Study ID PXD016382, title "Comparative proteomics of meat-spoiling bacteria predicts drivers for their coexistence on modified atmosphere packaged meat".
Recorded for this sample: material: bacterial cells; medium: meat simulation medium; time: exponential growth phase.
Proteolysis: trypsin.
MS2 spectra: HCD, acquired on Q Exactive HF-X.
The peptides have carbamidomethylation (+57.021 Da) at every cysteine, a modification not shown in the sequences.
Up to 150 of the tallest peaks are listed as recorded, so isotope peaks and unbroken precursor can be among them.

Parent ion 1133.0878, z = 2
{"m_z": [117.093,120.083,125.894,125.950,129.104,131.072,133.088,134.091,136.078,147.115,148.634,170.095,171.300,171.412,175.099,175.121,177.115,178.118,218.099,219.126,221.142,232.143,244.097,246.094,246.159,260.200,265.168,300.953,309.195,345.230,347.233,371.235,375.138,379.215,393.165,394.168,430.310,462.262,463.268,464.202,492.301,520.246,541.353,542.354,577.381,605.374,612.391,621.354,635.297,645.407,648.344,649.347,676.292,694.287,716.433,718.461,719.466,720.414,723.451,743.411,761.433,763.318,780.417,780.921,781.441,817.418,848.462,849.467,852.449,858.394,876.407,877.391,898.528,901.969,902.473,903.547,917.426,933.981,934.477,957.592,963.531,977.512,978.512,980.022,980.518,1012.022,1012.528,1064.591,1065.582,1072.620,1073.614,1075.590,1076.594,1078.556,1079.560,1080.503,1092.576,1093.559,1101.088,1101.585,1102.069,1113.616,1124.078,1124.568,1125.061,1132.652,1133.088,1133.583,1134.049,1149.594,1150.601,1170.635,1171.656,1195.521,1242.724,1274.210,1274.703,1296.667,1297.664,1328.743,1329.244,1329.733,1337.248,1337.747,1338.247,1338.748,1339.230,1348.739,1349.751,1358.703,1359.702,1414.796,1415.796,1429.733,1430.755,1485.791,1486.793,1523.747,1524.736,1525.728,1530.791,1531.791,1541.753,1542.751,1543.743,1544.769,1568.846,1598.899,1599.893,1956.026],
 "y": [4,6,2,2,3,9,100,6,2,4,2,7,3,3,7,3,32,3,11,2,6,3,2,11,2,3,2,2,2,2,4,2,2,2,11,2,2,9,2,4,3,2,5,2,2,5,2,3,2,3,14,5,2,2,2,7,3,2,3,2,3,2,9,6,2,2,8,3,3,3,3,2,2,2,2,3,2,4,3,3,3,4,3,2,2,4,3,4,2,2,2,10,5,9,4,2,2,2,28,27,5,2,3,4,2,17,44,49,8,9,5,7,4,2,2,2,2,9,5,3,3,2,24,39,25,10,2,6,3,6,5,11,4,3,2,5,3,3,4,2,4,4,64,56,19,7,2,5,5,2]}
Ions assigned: 175.12 y1 +R | 232.14 y2 +G | 379.22 y3 +F | 492.30 y4 +L | 720.41 y6 +VE | 963.53 y9 +SGV | 1064.59 y10 +T | 1348.74 y13 +GNL | 1485.79 y14 +H | 743.41 y14^2 | 852.45 y16^2 +AM(ox) | 933.98 y17^2 +Y | 1012.02 y19^2 +GV | 917.43 b8 | 1568.85 y15-CH4SO | 901.97 y17-CH4SO^2 | 980.02 y19-CH4SO^2 | 1101.09 precursor-CH4SO^2 | 1124.08 precursor-H2O^2 | 1133.09 precursor^2 | 120.08 imm F | 136.08 imm Y | 902.47 y17-CH4SO^2+i | 934.48 y17^2+i | 980.52 y19-CH4SO^2+i | 1012.53 y19^2+i | 1101.59 precursor-CH4SO^2+i | 1133.58 precursor^2+i | 1349.75 y13+i | 1486.79 y14+i
Shortlist:
1. IEGVYAM(ox)HGNLTSGVVELFGR	90%
Elemental formula: C100H157N27O31S | Monoisotopic mass: 2264.1260 Da | Precursor error: +15.5 ppm | Bond coverage: 12 of 20 | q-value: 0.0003 | Protein match: Asp23/Gls24 family envelope stress response protein (RAK27_06650, A0AAW9K7S1)
Looks chimeric with: GADMIFVTAGMGGGTGTGAAPVVAR, charge 2, m/z 1132.58; its peaks: 244.10 b3 | 246.16 y2 | 345.23 y3 | 375.14 b4 | 541.35 y5 | 612.39 y6 | 635.30 b6 | 898.53 y10 | 1113.62 y13 | 1170.64 y14 | 1358.70 y16 | 1429.73 y17 | 1530.79 y18